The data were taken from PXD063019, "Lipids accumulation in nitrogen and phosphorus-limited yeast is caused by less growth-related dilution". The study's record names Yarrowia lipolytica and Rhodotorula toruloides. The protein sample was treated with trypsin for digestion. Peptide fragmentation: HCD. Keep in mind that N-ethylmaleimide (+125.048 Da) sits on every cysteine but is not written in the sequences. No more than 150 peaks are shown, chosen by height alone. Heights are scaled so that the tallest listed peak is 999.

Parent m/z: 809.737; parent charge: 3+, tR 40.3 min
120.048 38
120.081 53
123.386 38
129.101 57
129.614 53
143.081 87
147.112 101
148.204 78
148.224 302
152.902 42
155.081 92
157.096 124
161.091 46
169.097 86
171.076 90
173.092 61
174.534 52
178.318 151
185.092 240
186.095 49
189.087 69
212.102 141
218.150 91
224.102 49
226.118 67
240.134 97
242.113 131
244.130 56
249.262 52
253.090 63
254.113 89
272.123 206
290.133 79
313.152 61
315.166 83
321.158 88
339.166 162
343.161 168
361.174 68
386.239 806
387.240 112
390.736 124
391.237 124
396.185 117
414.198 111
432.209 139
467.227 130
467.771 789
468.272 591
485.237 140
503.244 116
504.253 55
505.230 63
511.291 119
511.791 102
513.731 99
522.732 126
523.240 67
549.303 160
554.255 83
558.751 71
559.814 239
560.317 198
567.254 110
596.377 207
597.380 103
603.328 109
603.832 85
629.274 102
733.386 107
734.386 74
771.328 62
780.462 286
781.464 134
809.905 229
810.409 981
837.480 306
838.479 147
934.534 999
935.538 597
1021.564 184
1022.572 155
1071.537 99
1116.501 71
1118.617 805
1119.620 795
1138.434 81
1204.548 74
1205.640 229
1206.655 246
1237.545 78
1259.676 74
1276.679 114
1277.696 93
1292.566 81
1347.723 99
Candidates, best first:
1. TSTAAASTSNSTAASPSPGPSPIPAAK (0.99)
PTMs: none
Chemical formula: C101H167N29O40
Share of listed intensity explained: 73%
Protein's organism: Rhodotorula toruloides
Precursor neutral mass: 2426.189 Da
Order not shown by the fragments: T1-S2, S7-T12, P20-S21, P22-I23, P24-A25
Ion assignments:
129.10,y1-H2O
143.08,internal-AA
147.11,y1
155.08,internal-PG
157.10,internal-SP-CO
161.09,a2
169.10,internal-PA
171.08,b2-H2O
173.09,internal-TA
185.09,internal-SP
186.10,internal-SP iso1
189.09,b2
218.15,y2
224.10,internal-SPG-H2O
226.12,internal-TAA-H2O
240.13,internal-PAA
242.11,internal-SPG
244.13,internal-TAA
272.12,b3-H2O
290.13,b3
315.17,internal-TAAA
339.17,internal-PSPG
343.16,b4-H2O
361.17,b4
386.24,y4
387.24,y4 iso1
390.74,y8++
391.24,y8++ iso1
414.20,b5-H2O
432.21,b5
467.77,y10++
468.27,y10++ iso1
485.24,b6-H2O
503.24,b6
511.29,y11++
511.79,y11++ iso1
549.30,internal-PGPSPI
559.81,y12++
560.32,y12++ iso1
596.38,y6
597.38,y6 iso1
603.33,y13++
603.83,y13++ iso1
780.46,y8
781.46,y8 iso1
837.48,y9
838.48,y9 iso1
934.53,y10
935.54,y10 iso1
1021.56,y11
1022.57,y11 iso1
1118.62,y12
1119.62,y12 iso1
1204.55,b14-H2O
1205.64,y13
1259.68,y14-NH3
1276.68,y14
1292.57,b15-NH3
1347.72,y15